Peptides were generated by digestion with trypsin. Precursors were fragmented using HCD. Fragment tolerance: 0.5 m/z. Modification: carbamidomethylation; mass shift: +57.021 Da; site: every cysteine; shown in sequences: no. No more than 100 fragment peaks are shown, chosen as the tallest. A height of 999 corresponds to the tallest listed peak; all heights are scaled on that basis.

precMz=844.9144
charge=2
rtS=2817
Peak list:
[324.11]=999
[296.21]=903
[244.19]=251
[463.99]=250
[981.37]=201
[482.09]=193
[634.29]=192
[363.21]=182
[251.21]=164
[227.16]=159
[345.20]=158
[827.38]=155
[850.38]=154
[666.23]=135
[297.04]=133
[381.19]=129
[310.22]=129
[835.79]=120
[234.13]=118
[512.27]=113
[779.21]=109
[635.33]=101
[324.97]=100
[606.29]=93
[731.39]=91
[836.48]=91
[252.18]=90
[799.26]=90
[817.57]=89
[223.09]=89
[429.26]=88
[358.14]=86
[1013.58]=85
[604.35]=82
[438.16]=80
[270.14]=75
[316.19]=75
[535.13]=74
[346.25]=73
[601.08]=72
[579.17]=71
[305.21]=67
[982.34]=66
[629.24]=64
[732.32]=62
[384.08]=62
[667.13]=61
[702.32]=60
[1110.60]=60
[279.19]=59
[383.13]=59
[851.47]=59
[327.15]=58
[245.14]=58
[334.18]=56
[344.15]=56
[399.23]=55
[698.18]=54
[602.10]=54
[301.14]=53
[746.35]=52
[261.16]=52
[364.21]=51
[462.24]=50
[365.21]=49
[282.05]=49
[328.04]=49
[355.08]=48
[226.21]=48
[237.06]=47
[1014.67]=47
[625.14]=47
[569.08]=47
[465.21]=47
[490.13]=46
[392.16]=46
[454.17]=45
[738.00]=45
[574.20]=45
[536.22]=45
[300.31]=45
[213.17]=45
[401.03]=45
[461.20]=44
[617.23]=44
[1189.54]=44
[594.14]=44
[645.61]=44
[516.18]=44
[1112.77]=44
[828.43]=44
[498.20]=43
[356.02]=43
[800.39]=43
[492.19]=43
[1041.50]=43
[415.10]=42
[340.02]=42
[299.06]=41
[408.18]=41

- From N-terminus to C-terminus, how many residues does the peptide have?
  15 amino acid residues.

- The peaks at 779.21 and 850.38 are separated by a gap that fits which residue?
  The peaks are 71.17 apart, matching alanine (A) with residue mass 71.04.

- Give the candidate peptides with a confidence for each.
    HWGTPEMAISSGIFR (confident)

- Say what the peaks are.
  a2 at 296.21; b2 at 324.11; b3 or y7-18^2+ at 381.19; a4 at 454.17; b4 at 482.09; y4 at 492.19; b9^2+ at 512.27; y11^2+ at 604.35; y6 at 666.23; y6 M+1 at 667.13; y7 at 779.21; precursor-18^2+ at 835.79; y8 at 850.38; y8 M+1 at 851.47; y9 at 981.37; y9 M+1 at 982.34; y11-18 at 1189.54

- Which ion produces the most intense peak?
  The annotation at m/z 324.11 is b2, which stands for the first 2 residues (HW), charge 1+.

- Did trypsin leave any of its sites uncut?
  None present.